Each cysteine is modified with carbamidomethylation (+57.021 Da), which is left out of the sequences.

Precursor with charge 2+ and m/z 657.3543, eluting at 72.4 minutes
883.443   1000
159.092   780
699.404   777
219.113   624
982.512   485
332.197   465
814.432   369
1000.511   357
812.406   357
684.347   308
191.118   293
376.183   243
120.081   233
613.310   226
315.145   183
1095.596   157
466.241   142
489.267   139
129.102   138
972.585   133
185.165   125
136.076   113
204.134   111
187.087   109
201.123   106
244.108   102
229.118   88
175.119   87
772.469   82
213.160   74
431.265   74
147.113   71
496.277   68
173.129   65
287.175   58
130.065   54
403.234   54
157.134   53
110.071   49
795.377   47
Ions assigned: [(175.119, "y1 +R"), (466.241, "y4 +GFS"), (613.310, "y5 +F"), (684.347, "y6 +A"), (812.406, "y7 +Q"), (883.443, "y8 +A"), (982.512, "y9 +V"), (1095.596, "y10 +L"), (219.113, "b2 +AF"), (332.197, "b3 +L"), (431.265, "b4 +V"), (795.377, "y7-NH3"), (191.118, "a2"), (185.165, "internal LV-CO"), (213.160, "internal LV"), (120.081, "imm F")]
Proposed peptides:
  AFLVAQAFGFSR (high, 99%)
Elemental formula: C63H92N16O15
Calculated mass: 1312.6928 Da
Precursor mass error: +0.9 ppm
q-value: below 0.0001
Residues the ladder does not order: A1-F2, G9-S11
Another precursor seems to contribute: AGWWDPLIGDGK, 2+, precursor 657.83. Ions: y1 147.113, y2 204.134, b3 315.145, y4 376.183, y5 489.267, y7 699.404, y8 814.432, y9 1000.511

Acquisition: Species listed for the study: Sulfurospirillum multivorans and Sulfurospirillum cavolei NBRC 109482. The digesting enzyme was trypsin. Fragmentation: HCD; instrument: Orbitrap Fusion.